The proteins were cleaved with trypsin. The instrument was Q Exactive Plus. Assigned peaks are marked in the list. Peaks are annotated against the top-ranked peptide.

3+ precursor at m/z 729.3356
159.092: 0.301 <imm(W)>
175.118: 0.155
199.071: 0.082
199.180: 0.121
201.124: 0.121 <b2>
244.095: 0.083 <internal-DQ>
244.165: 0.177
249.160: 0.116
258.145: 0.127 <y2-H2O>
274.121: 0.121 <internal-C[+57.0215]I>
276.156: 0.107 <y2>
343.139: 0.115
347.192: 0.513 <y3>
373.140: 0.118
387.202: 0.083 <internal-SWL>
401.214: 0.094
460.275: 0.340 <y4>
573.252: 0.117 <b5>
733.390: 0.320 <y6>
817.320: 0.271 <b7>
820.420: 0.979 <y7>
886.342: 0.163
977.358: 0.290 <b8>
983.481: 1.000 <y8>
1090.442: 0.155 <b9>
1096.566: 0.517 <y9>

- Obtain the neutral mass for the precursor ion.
  Result 2184.985 Da; calc: (m/z − 1.00728) × 3.

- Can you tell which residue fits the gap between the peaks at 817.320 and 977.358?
  The residue mass of cysteine (C) with carbamidomethylation is 160.031, which matches the gap of 160.038.

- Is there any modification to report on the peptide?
  Yes, the peptide carries carbamidomethylation on C8.

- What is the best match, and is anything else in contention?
  LSEDQEDC[+57.0215]ILYSSWLAEK
Estimated confidence: near certain, 99%

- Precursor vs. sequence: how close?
  The mass error is -1.6 ppm, as the calculated m/z is 729.3368.

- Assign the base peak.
  Peak m/z 983.481 -> y8: the last 8 residues (YSSWLAEK), charge 1+.